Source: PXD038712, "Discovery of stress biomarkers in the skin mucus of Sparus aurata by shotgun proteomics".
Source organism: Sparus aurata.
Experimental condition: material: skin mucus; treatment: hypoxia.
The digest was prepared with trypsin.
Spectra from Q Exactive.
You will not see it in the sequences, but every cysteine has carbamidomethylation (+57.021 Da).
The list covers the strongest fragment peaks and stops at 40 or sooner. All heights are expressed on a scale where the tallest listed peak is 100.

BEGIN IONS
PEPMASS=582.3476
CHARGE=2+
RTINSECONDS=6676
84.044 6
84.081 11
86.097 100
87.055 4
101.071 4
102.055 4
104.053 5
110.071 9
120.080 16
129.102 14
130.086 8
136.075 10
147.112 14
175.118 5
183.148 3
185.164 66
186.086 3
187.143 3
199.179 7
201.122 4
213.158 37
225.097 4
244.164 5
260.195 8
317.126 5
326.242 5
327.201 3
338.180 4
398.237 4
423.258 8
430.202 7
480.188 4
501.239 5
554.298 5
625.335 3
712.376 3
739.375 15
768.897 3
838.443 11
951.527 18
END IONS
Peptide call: LVLVNAMYLK
Confidence: 99%
Molecular formula: C55H94N12O13S | Precursor error: +1.9 ppm | Intensity explained: 80% | Backbone bonds with an ion: 8 of 9 | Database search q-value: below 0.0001 | Organism: Sparus aurata | Measured neutral mass: 1162.681 Da | Residues whose order the peaks leave open: L1-V2
Fragment matches:
84.081: Imm-K-NH3
86.097: Imm-L/I
87.055: Imm-N
104.053: Imm-M
129.102: y1-H2O
130.086: y1-NH3
136.075: Imm-Y
147.112: y1
185.164: a2
186.086: internal NA
213.158: b2
260.195: y2
317.126: internal NAM
326.242: b3
327.201: internal LVN
398.237: internal LVNA
423.258: y3
480.188: internal NAMY
554.298: y4
625.335: y5
739.375: y6
838.443: y7
951.527: y8